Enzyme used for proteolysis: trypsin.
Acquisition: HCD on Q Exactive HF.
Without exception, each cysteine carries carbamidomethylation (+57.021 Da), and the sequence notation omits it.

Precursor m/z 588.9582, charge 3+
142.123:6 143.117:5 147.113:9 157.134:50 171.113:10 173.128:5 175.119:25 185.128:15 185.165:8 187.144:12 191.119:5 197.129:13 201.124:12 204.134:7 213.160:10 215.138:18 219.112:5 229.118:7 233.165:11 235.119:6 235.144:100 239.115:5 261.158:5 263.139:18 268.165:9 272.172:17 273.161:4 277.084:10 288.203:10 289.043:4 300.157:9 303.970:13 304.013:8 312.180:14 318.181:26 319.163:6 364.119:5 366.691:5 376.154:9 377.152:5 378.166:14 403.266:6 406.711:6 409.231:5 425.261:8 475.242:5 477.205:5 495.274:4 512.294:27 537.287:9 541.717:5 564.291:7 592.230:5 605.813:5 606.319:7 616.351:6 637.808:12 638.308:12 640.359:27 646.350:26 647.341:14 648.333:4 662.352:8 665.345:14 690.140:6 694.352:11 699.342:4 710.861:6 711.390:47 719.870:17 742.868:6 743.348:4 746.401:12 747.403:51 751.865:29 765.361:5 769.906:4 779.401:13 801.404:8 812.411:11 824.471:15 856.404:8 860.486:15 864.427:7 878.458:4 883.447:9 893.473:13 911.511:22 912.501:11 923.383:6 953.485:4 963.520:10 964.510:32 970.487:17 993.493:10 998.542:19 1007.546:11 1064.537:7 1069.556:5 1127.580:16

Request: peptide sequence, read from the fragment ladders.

The 3+ precursor ion, m/z 588.9582, has neutral mass 1763.853 Da.

From the C-terminus, the y series, with water plus one proton (19.018) as its origin:
y1 175.119: +156.101 = R
y2 312.180: +137.061 = H
y3 425.261: +113.081 = L/I
y4 512.294: +87.033 = S
y5 640.359: +128.065 = Q
y6 711.390: +71.031 = A
y7 824.471: +113.081 = L/I
y8 911.511: +87.040 = S
y9 998.542: +87.031 = S
y10 1127.580: +129.038 = E
Last y ion to whole peptide (MH+): 637.28 = an unresolved gap

b ladder, read from the N-terminal end, beginning with a proton (1.007):
b2 263.139: +262.132 = a gap that could be V + Y
b3 378.166: +115.027 = D

The complement of y 1127.580 lies 260.12 from b 378.166: a gap that could be L/I + M(+15.99), or P + Y

Combined: <262.132>D<260.12>ESSLAQSLHR. These steps give only the mass of each gap. Any L could be I.

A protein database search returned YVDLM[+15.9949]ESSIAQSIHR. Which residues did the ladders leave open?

262.132 Da is YV, whose residues add up to 262.132.
260.12 Da is LM[+15.9949], whose residues add up to 260.119.
Peptide mass: 1763.851 Da (calculated).

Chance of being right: 0.99
Ions assigned:
175.119,y1
312.180,y2
425.261,y3
512.294,y4
640.359,y5
711.390,y6
824.471,y7
911.511,y8
998.542,y9
1127.580,y10
564.291,y10++
637.808,y11++
694.352,y12++
751.865,y13++
801.404,y14++
263.139,b2
378.166,b3
495.274,y4-NH3
605.813,y11-CH4SO++
662.352,y12-CH4SO++
719.870,y13-CH4SO++
742.868,y13-H2O++
743.348,y13-NH3++
923.383,b8-H2O
235.144,a2
364.119,int. M[+15.9949]ES
376.154,int. DLM[+15.9949]
477.205,int. LM[+15.9949]ES
606.319,y11-CH4SO++ isotope
638.308,y11++ isotope
Likely interfering peptide: AIEEGVNHM[+15.9949]WTVSAFQQHPR (4+), giving b2 185.128, y2 272.172, y3 409.231, y4 537.287, y5 665.345, y6 812.411, y7 883.447, y8 970.487, y9 1069.556